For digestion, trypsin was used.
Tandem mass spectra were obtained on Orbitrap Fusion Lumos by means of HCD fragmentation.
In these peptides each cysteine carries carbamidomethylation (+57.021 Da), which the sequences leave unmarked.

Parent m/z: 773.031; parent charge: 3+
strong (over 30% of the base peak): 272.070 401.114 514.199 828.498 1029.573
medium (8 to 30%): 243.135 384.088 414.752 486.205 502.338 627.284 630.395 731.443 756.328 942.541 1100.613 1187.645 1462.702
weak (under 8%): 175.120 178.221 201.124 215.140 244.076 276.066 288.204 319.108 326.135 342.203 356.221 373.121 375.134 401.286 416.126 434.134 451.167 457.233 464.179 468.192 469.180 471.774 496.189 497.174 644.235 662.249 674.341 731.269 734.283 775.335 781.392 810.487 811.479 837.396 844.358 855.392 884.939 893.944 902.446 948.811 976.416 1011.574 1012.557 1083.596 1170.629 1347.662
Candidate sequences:
1. CQ[Ammonia-loss]EILEVDCSASNPTQTLLR (prob. 0.75)
2. something else (prob. 0.25)
Observed mass: 2316.071 Da
Peak labels: 175.120: y1+, 288.204: y2+, 401.286: y3+, 502.338: y4+, 630.395: y5+, 731.443: y6+, 828.498: y7+, 414.752: y7++, 942.541: y8+, 471.774: y8++, 1029.573: y9+, 1100.613: y10+, 1187.645: y11+, 1347.662: y12+, 674.341: y12++, 1462.702: y13+, 781.392: y14++, 902.446: y16++, 272.070: b2+, 401.114: b3+, 514.199: b4+, 627.284: b5+, 756.328: b6+, 855.392: b7+, 810.487: y7-H2O+, 893.944: y16-NH3++, 384.088: b3-NH3+, 496.189: b4-H2O+, 497.174: b4-NH3+, 244.076: a2+, 373.121: a3+, 486.205: a4+, 215.140: int TL, 243.135: int EI, 276.066: int DC, 319.108: int CSA, 342.203: int LEV, 356.221: int EIL, 375.134: int VDC, 434.134: int DCSA, 457.233: int LEVD